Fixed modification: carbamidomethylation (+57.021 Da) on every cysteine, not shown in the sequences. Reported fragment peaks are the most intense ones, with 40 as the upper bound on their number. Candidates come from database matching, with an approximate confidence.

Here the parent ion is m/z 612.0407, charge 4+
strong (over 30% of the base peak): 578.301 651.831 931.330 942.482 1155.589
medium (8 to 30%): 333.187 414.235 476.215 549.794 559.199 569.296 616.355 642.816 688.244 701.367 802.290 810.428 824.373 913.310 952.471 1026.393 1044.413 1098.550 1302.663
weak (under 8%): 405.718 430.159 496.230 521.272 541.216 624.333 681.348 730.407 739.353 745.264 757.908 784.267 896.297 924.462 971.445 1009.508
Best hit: NADEEEGGELVFGGVDPNHFKGK
How sure: very strong, 99%
Formula: C106H157N29O38 | Calculated monoisotopic mass: 2444.1244 Da | Residues whose order the peaks leave open: N1-E4, H19-K23
Annotation: 405.72 [y7-NH3++], 414.24 [y7++], 430.16 [b4], 496.23 [internal-PNHF], 521.27 [y9++], 549.79 [y10++], 559.20 [b5], 569.30 [y11-H2O++], 578.30 [y11++], 616.36 [y5], 642.82 [y12-H2O++], 651.83 [y12++], 681.35 [internal-PNHFKG], 688.24 [b6], 701.37 [y13++], 730.41 [y6], 745.26 [b7], 757.91 [y14++], 784.27 [b8-H2O], 802.29 [b8], 810.43 [y7-NH3], 913.31 [b9-H2O], 924.46 [y8-H2O], 931.33 [b9], 942.48 [y8], 1026.39 [b10-H2O], 1044.41 [b10], 1098.55 [y10], 1155.59 [y11], 1302.66 [y12]

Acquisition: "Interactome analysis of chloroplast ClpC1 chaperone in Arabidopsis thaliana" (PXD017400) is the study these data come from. The sample under study is from Arabidopsis thaliana. The sample: material: rosette leaf, StrepTactin affinity eluate. Peptides were generated by digestion with trypsin. Source instrument: Q Exactive.